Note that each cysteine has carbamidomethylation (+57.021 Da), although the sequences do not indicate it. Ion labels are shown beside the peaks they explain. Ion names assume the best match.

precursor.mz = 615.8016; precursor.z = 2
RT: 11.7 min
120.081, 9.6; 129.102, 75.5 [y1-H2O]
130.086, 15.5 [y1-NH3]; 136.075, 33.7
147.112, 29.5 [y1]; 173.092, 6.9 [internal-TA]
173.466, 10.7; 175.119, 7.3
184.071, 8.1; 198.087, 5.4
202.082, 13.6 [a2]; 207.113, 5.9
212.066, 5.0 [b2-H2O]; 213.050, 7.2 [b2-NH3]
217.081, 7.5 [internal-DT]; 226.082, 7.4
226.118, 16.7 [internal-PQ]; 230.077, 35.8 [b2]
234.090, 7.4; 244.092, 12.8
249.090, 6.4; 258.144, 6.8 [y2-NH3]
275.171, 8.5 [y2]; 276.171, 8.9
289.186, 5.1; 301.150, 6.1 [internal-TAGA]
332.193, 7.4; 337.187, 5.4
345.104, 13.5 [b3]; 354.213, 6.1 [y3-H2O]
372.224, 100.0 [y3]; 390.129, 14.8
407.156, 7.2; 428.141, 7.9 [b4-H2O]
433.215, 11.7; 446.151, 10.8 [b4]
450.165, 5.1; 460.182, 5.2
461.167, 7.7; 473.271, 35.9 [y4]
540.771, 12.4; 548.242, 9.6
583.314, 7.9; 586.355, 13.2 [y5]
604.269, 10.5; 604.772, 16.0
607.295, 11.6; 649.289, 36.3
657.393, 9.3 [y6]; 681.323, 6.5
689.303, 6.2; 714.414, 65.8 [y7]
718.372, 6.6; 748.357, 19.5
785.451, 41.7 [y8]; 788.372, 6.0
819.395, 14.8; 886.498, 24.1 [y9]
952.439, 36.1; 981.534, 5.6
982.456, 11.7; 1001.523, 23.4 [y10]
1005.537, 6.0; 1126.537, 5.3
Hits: {"NDDTAGAITPQK": 0.99}
Formula: C50H83N15O21 | Mass error: -0.1 ppm | Intensity explained: 58% | Bond coverage: 10 of 11 | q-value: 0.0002 | Neutral mass: 1229.589 Da | Stretches of unproven order: N1-D2

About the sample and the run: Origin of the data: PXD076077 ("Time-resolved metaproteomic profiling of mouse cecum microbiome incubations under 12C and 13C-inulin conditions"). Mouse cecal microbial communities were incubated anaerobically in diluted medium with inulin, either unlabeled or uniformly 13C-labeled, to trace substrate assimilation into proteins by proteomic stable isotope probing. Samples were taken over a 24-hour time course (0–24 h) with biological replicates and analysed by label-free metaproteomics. Digestion was done with trypsin. Acquisition: HCD on Orbitrap Fusion.